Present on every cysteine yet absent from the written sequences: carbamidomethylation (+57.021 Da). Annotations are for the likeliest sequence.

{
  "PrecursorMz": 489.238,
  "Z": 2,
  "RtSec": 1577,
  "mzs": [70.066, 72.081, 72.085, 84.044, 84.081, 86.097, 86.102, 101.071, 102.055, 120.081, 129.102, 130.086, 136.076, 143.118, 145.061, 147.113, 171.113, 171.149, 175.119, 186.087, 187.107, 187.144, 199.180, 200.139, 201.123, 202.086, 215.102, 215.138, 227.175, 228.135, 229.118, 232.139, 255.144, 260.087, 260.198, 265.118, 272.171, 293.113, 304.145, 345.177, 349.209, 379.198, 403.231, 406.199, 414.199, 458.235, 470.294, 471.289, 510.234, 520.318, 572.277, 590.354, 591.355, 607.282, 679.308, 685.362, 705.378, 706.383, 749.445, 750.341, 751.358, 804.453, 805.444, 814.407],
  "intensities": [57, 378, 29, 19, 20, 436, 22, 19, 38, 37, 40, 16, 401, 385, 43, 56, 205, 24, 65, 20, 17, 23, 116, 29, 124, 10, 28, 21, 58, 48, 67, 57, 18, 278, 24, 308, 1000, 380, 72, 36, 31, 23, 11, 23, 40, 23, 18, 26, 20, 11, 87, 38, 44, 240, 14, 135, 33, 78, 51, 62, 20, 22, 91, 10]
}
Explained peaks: 175.119: y1 | 272.171: y2 | 458.235: y4 | 572.277: y5 | 685.362: y6 | 814.407: y7 | 293.113: b2 | 406.199: b3 | 255.144: y2-NH3 | 265.118: a2 | 186.087: int NA | 200.139: int IN-CO | 228.135: int IN | 414.199: int INAD | 70.066: imm P | 84.044: imm E-H2O | 86.097: imm L/I | 102.055: imm E | 136.076: imm Y
Candidates, best first:
- YEINADPR [confident]
Mods: none
Chemical formula: C42H64N12O15
Calculated monoisotopic mass: 976.4614 Da
Cleavages seen: 6 of 7
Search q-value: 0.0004
Protein match: Trophoblast glycoprotein (TPBG, Q13641)
Organism: Homo sapiens

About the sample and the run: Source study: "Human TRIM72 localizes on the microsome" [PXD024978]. The biological material was derived from Homo sapiens. Experimental condition: strain: HEK293T; material: TRIM72-bound microvesicle fraction (size exclusion chromatography); genotype: overexpression of 2xStrep-tagged human TRIM72; time: 48 h after transfection; extract: streptactin affinity purification and size exclusion fraction, FASP digest. Digested with trypsin. The measurements used Q Exactive as the mass spectrometer and HCD for fragmentation.